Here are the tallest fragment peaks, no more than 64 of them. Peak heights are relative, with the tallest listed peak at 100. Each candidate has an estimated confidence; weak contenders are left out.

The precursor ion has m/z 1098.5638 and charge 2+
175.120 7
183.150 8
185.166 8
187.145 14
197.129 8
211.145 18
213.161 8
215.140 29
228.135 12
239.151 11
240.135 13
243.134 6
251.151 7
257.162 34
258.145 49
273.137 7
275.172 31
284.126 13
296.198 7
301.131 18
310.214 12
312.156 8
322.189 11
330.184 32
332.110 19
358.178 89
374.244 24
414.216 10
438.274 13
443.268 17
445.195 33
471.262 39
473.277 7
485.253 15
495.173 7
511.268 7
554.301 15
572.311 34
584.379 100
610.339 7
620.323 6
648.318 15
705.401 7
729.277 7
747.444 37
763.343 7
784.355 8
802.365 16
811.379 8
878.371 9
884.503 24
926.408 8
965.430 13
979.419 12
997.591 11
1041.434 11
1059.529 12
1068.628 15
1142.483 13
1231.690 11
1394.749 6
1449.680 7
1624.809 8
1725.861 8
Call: [-17.0265]-QFVLTDDYYALHYPLVQK
Match probability: 0.99
Other candidates: none in contention
Chemical formula: C106H150N22O29
Error: +8.7 ppm
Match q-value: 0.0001
Source protein: Flagellar assembly factor FliW (fliW, Q1Q2S4)
Residues: 130-147
Organism: Kuenenia stuttgartiensis
Measured neutral mass: 2195.113 Da
Order not fixed by the main ion series: Q1-V3, P14-L15, Q17-K18
Peak annotations: {"275.172": "y(2)", "374.244": "y(3)", "584.379": "y(5)", "747.444": "y(6)", "884.503": "y(7)", "997.591": "y(8)", "1068.628": "y(9)", "1231.690": "y(10)", "1394.749": "y(11)", "1624.809": "y(13)", "1725.861": "y(14)", "358.178": "b(3)", "471.262": "b(4)", "572.311": "b(5)", "802.365": "b(7)", "965.430": "b(8)", "1449.680": "b(12)", "257.162": "y(2)-H2O", "258.145": "y(2)-NH3", "554.301": "b(5)-H2O", "784.355": "b(7)-H2O", "330.184": "a(3)", "443.268": "a(4)", "183.150": "int(PL-CO)", "185.166": "int(VL-CO)", "187.145": "int(LT-CO)", "197.129": "int(LT-H2O)", "211.145": "int(PL)", "213.161": "int(VL)", "215.140": "int(LT)", "228.135": "int(VQ)", "251.151": "int(LH)", "273.137": "int(HY-CO)", "301.131": "int(HY)", "310.214": "int(PLV)", "322.189": "int(ALH)", "332.110": "int(TDD)", "414.216": "int(LHY)", "438.274": "int(PLVQ)", "445.195": "int(LTDD)", "473.277": "int(YPLV)", "485.253": "int(YALH)", "495.173": "int(TDDY)", "511.268": "int(LHYP)"}

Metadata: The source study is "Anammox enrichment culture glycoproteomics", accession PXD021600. Organisms in this study: Candidatus Kuenenia stuttgartensis and Candidatus Brocadia sapporoensis. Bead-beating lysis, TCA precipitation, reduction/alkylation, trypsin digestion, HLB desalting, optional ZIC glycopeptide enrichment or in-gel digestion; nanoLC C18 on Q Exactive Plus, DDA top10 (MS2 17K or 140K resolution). Protease used: trypsin. How were the ions fragmented? By HCD.